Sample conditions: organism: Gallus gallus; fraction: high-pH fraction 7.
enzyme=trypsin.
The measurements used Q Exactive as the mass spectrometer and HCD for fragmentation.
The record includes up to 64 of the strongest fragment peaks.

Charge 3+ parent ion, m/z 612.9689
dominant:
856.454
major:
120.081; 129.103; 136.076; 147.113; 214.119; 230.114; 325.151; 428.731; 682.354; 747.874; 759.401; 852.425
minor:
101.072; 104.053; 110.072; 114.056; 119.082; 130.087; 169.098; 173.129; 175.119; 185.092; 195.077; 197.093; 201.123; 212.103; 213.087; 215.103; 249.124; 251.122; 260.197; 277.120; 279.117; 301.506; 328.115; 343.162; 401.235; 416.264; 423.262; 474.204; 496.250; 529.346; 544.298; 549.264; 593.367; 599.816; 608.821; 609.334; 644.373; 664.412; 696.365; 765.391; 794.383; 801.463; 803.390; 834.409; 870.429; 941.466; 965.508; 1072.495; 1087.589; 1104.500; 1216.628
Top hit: [Acetyl]-ATQMFEGTQHAAVYLK
Probability: 0.99
Elemental formula: C82H125N21O25S; Theoretical neutral mass: 1835.8876 Da; Mass error: -1.5 ppm; Backbone bonds with an ion: 11 of 15; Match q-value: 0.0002; Source protein: Methyltransferase type 11 domain-containing protein (LOC424014, A0A8V0YKG3); Position in protein: 2-17; Protein's organism: Gallus gallus; Order not shown by the fragments: G7-Q9, H10-A11, A12-V13
Identified fragments: 101.072 [Q immonium] | 104.053 [M immonium] | 110.072 [H immonium] | 114.056 [b1] | 120.081 [F immonium] | 129.103 [y1-H2O] | 130.087 [y1-NH3] | 136.076 [Y immonium] | 147.113 [y1] | 197.093 [b2-H2O] | 212.103 [internal TQ-H2O] | 215.103 [b2] | 230.114 [internal TQ] | 249.124 [internal FE-CO] | 251.122 [internal MF-CO] | 260.197 [y2] | 277.120 [internal FE] | 279.117 [internal MF] | 325.151 [b3-H2O] | 343.162 [b3] | 401.235 [y7++] | 423.262 [y3] | 474.204 [b4] | 544.298 [y10++] | 593.367 [y5] | 599.816 [y11-H2O++] | 608.821 [y11++] | 682.354 [y12++] | 747.874 [y13++] | 801.463 [y7] | 803.390 [y14-NH3++] | 1087.589 [y10] | 1216.628 [y11]